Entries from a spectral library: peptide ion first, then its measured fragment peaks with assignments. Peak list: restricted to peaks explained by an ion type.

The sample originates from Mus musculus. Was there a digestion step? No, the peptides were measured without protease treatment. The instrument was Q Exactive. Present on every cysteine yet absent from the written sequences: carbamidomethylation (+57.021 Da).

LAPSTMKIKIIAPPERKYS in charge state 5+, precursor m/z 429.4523
BEGIN PEAKS
{104.053, 2} imm M
{106.050, 3} y1
{136.076, 7} imm Y
{141.102, 6} int(AP-CO)
{157.097, 7} int(PS-CO)
{157.134, 29} a2
{169.097, 4} int(AP)
{185.092, 5} int(PS)
{185.128, 14} b2
{199.181, 4} int(II-CO)
{227.175, 3} int(II)
{242.186, 2} int(KI)
{260.142, 2} int(MK)
{268.129, 2} int(PST-H2O)
{286.140, 2} int(PST)
{545.274, 3} int(PSTMK)
{553.309, 4} y4
{608.354, 2} int(PPERK)
{658.357, 3} int(PSTMKI)
{682.349, 3} y5
{771.418, 4} int(PPERKY)
{779.406, 36} y6
{858.449, 4} y7-H2O
{876.457, 90} y7
{947.490, 23} y8
{1055.661, 4} a10
{1060.574, 10} y9
{1083.661, 6} b10
{1173.656, 8} y10
{1301.758, 4} y11
{1414.849, 2} y12
{1542.932, 2} y13
{1673.982, 7} y14
{1757.023, 3} y15-H2O
{1775.021, 12} y15
{1844.020, 4} y16-H2O
{1862.050, 34} y16
{1941.101, 10} y17-H2O
{1959.109, 100} y17
END PEAKS
Estimated probability: 99%

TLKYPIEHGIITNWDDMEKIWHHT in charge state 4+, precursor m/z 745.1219
BEGIN PEAKS
{102.055, 12} y1-H2O
{110.072, 58} imm H
{136.076, 32} imm Y
{159.092, 23} imm W
{187.144, 78} a2
{215.139, 18} b2
{239.114, 16} y2-H2O
{257.124, 30} y2
{394.181, 9} y3
{489.267, 7} b4-NH3
{506.298, 20} b4
{580.262, 11} y4
{693.346, 12} y5
{821.439, 14} y6
{950.481, 8} y7
{1196.555, 14} y9
{1896.949, 16} b16
{2133.007, 7} y17
{2454.156, 31} y20-H2O
{2472.171, 100} y20
{2617.226, 30} y21-H2O
{2635.241, 78} y21
{2745.306, 43} y22-H2O
{2763.328, 94} y22
{2876.411, 19} y23
END PEAKS
Estimated probability: 99%

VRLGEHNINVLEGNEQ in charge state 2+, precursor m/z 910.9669
BEGIN PEAKS
{102.055, 4} imm E
{110.071, 4} imm H
{130.050, 8} y1-NH3
{147.076, 18} y1
{185.165, 9} int(VL-CO)
{213.159, 6} int(VL)
{239.150, 8} b2-NH3
{243.133, 5} int(LE)
{244.092, 6} int(NE)
{256.176, 4} b2
{258.108, 20} y2-H2O
{276.119, 7} y2
{283.104, 7} int(EGN-H2O)
{301.114, 10} int(EGN)
{390.160, 4} y3
{430.155, 11} y4-NH3
{447.183, 9} y4
{555.325, 12} b5
{576.224, 9} y5
{672.280, 5} y6-NH3
{689.308, 14} y6
{692.382, 15} b6
{806.425, 25} b7
{891.515, 21} a8
{919.509, 32} b8
{1005.561, 6} a9
{1016.531, 8} b9-NH3
{1033.551, 83} b9
{1104.626, 48} a10
{1114.602, 5} b10-H2O
{1115.598, 7} b10-NH3
{1132.616, 100} b10
{1217.705, 20} a11
{1245.701, 61} b11
{1346.756, 8} a12
{1357.725, 7} b12-NH3
{1374.745, 69} b12
{1431.769, 22} b13
{1528.792, 9} b14-NH3
{1545.815, 43} b14
{1646.859, 8} a15
{1656.831, 10} b15-H2O
{1674.841, 62} b15
END PEAKS
Estimated probability: 99%